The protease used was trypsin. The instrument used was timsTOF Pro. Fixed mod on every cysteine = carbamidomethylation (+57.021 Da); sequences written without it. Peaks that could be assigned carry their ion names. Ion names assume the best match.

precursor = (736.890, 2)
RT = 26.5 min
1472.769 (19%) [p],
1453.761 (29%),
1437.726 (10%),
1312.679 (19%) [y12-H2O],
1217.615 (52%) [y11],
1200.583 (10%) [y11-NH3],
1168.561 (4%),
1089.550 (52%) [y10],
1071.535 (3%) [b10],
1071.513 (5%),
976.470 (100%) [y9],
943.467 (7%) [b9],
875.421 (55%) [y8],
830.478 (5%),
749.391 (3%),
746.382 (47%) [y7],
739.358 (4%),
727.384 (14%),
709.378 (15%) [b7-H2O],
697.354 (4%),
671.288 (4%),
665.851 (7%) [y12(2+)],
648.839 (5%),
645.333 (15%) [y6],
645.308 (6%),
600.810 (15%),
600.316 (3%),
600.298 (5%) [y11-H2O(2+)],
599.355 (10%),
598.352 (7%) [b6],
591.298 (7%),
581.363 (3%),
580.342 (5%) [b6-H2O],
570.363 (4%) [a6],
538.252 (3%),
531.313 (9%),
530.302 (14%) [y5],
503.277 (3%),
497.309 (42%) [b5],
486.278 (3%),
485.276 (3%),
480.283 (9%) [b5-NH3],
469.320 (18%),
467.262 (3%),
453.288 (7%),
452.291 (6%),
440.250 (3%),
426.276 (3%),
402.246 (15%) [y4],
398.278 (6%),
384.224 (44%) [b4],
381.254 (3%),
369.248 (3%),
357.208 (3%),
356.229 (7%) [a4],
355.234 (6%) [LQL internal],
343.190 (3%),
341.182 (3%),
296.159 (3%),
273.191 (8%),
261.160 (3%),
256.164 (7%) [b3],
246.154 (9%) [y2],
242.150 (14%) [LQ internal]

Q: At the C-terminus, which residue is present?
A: It is arginine (R).

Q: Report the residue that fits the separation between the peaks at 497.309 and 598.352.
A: Gap of 101.043 observed, consistent with residue mass 101.048 for threonine (T).

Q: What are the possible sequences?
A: AALQLTETDQGVAR (0.99)